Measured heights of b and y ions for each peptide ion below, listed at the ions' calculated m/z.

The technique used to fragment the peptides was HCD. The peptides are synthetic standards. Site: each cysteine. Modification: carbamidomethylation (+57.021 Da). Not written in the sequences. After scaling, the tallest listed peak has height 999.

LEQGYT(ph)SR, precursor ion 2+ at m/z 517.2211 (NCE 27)
175.119 60 y1
243.134 999 b2
262.151 300 y2
332.129 30 y5^2+
371.193 220 b3
396.158 529 y6^2+
428.214 30 b4
443.165 180 y3
460.679 90 y7^2+
591.277 20 b5
606.228 80 y4
663.250 839 y5
791.308 130 y6
920.351 160 y7

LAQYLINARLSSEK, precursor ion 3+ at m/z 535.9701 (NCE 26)
147.113 40 y1
185.128 370 b2
313.187 160 b3
395.725 20 y7^2+
452.746 180 y8^2+
476.250 40 b4
509.288 320 y9^2+
565.830 400 y10^2+
589.334 20 b5
647.362 989 y11^2+
711.391 999 y12^2+
746.910 549 y13^2+
904.485 20 y8
1017.569 20 y9
1130.653 10 y10

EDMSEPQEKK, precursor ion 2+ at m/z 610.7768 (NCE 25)
147.113 110 y1
245.077 320 b2
275.208 230 y2
376.117 110 b3
404.250 50 y3
423.222 80 y7^2+
463.149 60 b4
488.742 859 y8^2+
546.255 230 y9^2+
592.192 80 b5
629.362 999 y5
758.404 190 y6
817.303 20 b7
845.436 509 y7
946.346 100 b8
976.477 200 y8
1074.441 40 b9